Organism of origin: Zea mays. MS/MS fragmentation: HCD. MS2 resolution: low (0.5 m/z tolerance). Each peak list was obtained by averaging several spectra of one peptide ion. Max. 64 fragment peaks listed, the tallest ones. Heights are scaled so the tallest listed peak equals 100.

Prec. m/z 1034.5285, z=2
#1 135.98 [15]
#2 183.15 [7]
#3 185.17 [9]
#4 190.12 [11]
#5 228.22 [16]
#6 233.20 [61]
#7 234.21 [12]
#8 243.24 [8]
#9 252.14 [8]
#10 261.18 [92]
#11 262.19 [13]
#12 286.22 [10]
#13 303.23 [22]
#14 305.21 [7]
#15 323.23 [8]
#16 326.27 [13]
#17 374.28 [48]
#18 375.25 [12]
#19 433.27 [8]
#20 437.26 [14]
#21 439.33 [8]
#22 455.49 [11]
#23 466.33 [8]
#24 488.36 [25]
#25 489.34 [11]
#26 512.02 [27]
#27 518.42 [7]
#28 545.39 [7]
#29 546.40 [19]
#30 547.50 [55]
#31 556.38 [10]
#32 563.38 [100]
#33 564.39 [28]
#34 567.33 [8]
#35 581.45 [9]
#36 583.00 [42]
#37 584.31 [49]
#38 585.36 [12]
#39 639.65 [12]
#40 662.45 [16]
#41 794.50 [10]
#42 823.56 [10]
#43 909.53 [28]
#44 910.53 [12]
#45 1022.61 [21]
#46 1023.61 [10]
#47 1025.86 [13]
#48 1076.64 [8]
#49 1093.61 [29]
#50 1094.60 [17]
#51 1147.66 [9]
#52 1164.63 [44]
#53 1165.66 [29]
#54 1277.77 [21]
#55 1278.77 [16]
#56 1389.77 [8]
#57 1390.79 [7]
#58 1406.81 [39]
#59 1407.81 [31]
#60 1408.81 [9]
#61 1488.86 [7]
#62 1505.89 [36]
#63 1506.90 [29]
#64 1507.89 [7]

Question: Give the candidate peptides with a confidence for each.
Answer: NAHNFPLDLAALEVPYLNG
Confidence: near certain, 99%

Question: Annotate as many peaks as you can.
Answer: {"y5": 563.38, "b10++": 547.50, "b5": 584.31, "b11": 1164.63, "b11++": 583.00, "b13": 1406.81, "b14": 1505.89, "b13 13C": 1407.81, "b14 13C": 1506.90, "b10": 1093.61, "b11 13C": 1165.66, "b8": 909.53, "y5 13C": 564.39, "b9++": 512.02, "y3": 303.23, "b9": 1022.61, "b12": 1277.77, "y5-NH3": 546.40, "b10 13C": 1094.60, "b12 13C": 1278.77, "y6": 662.45, "b4": 437.26, "parent-H2O++": 1025.86, "b5 13C": 585.36, "b12++": 639.65, "b8 13C": 910.53, "y2": 190.12, "b9 13C": 1023.61, "b7": 794.50, "a5": 556.38, "y3-NH3": 286.22, "b11-NH3": 1147.66, "b3": 323.23, "b5-NH3": 567.33, "b10-NH3": 1076.64, "b13-NH3": 1389.77, "y4": 466.33, "y5-H2O": 545.39, "b14-NH3": 1488.86, "b13-NH3 13C": 1390.79, "b3-H2O": 305.21}

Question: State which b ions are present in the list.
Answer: b3, b4, b5, b7, b8, b9, b10, b11, b12, b13 and b14.